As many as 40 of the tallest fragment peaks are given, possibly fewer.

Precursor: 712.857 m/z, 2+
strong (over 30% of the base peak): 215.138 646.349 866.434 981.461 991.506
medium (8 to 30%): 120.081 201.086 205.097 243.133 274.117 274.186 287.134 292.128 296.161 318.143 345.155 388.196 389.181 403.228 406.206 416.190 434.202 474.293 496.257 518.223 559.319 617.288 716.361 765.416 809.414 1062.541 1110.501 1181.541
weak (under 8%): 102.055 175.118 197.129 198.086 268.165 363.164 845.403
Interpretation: FGSAAPEGAYVVEK
Certainty: 90%
Other contenders: nothing close
Formula: C65H97N15O21
Calculated monoisotopic mass: 1423.6983 Da
Share of listed intensity explained: 49%
Cleavages seen: 6 of 13
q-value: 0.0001
Taxon: Marchantia polymorpha
Order not fixed by the main ion series: F1-G2, P6-E7, G8-Y10, V11-K14
What each peak is: y9 = 991.506, Imm-F = 120.081, y9 2+ = 496.257, int(GSAA) = 287.134, b3 = 292.128, a5 = 406.206, y10 = 1062.541, b5-H2O = 416.190, b2 = 205.097, int(PEGAYV) = 617.288, y7 = 765.416, b3-H2O = 274.117, b4-H2O = 345.155, y4 = 474.293, b5 = 434.202, int(PEGAY) = 518.223, b4 = 363.164, Imm-E = 102.055

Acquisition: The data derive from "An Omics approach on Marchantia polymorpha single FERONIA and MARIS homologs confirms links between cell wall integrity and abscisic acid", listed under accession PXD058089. Organism: Marchantia polymorpha. Sample details: run type: fraction series; material: thallus with rhizoids; pooled conditions: Tak-1, Tak-2, Mpfer-1, Mpmri-1; extract: strong cation exchange fractionation; fraction: SCX fraction 5. Protease used: trypsin. How were the spectra acquired? On Q Exactive Plus, using HCD.